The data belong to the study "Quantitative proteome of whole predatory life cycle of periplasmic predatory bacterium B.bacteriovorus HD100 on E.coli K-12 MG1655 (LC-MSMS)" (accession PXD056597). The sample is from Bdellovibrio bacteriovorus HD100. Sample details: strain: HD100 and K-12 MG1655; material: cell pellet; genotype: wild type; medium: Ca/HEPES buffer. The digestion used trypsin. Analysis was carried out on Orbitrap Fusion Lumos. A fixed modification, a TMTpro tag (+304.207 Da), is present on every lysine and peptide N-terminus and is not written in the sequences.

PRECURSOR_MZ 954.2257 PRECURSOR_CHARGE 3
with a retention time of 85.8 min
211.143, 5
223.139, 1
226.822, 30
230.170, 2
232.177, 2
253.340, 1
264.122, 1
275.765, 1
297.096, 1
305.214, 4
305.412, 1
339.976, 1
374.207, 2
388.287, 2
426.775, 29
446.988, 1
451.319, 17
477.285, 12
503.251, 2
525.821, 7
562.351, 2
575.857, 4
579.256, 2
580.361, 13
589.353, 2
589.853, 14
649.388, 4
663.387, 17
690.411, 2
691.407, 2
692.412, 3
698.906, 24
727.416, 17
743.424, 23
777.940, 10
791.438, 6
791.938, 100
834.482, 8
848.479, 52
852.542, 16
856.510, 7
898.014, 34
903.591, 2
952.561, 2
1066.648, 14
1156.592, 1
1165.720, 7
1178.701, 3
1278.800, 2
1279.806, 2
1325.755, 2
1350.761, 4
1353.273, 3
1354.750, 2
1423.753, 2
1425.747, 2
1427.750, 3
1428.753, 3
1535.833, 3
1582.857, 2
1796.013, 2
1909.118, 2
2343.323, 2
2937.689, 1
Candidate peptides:
1. KDPTQFAGEIVLPLYEK (0.50)
2. KDPTQFAGELVLPLYEK (0.50)
Peak identities, assuming the first: {"y(1)": 451.319, "y(2)": 580.361, "y(3)": 743.424, "y(4)": 856.510, "y(5)^2": 477.285, "y(6)": 1066.648, "y(7)": 1165.720, "y(8)": 1278.800, "b(2)": 852.542, "b(2)^2": 426.775, "b(4)^2": 525.821, "b(5)": 1178.701, "b(5)^2": 589.853, "b(6)^2": 663.387, "b(7)^2": 698.906, "b(8)^2": 727.416, "b(9)": 1582.857, "b(9)^2": 791.938, "b(10)^2": 848.479, "b(11)^2": 898.014, "y(2)-H2O": 562.351, "int LP": 211.143, "int PLY": 374.207, "int PLYE": 503.251, "tag ion": 305.214, "y(8) isotope": 1279.806}